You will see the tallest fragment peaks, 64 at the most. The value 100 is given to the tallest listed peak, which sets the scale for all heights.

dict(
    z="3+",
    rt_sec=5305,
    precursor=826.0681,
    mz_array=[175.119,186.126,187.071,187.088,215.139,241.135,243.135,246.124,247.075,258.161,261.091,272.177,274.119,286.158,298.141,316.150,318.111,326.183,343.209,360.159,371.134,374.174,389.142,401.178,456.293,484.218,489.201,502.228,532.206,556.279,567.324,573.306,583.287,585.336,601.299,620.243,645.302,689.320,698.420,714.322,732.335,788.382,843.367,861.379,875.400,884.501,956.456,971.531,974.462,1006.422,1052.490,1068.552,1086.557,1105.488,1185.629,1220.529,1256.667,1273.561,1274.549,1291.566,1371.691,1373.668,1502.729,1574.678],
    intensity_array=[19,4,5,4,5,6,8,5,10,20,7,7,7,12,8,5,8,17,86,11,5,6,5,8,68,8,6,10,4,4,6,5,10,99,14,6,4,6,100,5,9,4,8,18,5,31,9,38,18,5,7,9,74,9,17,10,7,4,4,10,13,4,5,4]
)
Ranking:
- WVDTVMELMDAVDSWIELPAR | 99%
Molecular formula: C111H170N26O34S2 | Monoisotopic mass: 2475.1814 Da | Matched intensity: 91% | Measured neutral mass: 2475.182 Da
Annotated peaks:
mz,ion
175.119,y1
187.071,int(DA)
215.139,int(EL-CO)
243.135,int(EL)
246.124,int(SW-CO)
247.075,int(MD)
258.161,a2
261.091,int(ME)
274.119,int(SW)
286.158,b2
298.141,int(VDT-H2O)
316.150,int(VDT)
318.111,int(MDA)
326.183,y3-NH3
343.209,y3
360.159,int(VME)
371.134,int(DSW-H2O)
374.174,int(MEL)
389.142,int(DSW)
401.178,b3
456.293,y4
484.218,b4-H2O
489.201,int(ELMD)
502.228,b4
567.324,y5-H2O
573.306,a5
583.287,b5-H2O
585.336,y5
601.299,b5
698.420,y6
714.322,b6-H2O
732.335,b6
843.367,b7-H2O
861.379,b7
884.501,y7
956.456,b8-H2O
971.531,y8
974.462,b8
1068.552,y9-H2O
1086.557,y9
1185.629,y10
1220.529,b10
1256.667,y11
1273.561,b11-H2O
1291.566,b11
1371.691,y12
1502.729,y13
1574.678,b14-H2O

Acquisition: Sample species: Maribacter sp. MAR_2009_72. Sample conditions: strain: MAR_2009_72 (DSM 29384); material: cells; medium: HaHa_100V with 0.3 g/L casamino acids; treatment: galactose; dose: 2 g/L; time: harvest at OD600 0.25. Digestion: trypsin. Which instrument and fragmentation? Q Exactive HF and HCD.